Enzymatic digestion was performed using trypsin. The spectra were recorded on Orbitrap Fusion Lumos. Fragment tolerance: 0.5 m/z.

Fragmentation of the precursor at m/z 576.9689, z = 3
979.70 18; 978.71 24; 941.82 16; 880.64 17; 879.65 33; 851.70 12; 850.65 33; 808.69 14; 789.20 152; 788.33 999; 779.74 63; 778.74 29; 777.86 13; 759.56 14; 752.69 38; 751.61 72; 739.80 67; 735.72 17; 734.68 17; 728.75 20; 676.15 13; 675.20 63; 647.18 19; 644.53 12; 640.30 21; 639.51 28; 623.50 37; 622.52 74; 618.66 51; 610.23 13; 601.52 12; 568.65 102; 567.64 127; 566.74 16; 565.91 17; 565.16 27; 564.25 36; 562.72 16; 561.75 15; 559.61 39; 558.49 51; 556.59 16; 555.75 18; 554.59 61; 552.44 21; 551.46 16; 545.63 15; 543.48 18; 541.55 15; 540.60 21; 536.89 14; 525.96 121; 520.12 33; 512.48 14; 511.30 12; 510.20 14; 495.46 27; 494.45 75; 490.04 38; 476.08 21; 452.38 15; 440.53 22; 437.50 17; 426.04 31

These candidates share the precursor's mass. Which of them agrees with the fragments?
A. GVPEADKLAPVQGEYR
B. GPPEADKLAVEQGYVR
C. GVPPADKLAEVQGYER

GPPEADKLAVEQGYVR (B).

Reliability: 99%
Peak labels:
m/z 440.53: b9(2+)
m/z 490.04: b10(2+)
m/z 494.45: y4
m/z 495.46: y4 M+1
m/z 525.96: y14(3+)
m/z 554.59: b11(2+)
m/z 618.66: b12(2+)
m/z 622.52: y5
m/z 623.50: y5 M+1
m/z 639.51: y11(2+)
m/z 675.20: y12(2+)
m/z 739.80: y13(2+)
m/z 751.61: y6
m/z 752.69: y6 M+1
m/z 788.33: y14(2+)
m/z 850.65: y7
m/z 851.70: y7 M+1
m/z 879.65: b9
m/z 880.64: b9 M+1
m/z 978.71: b10
m/z 979.70: b10 M+1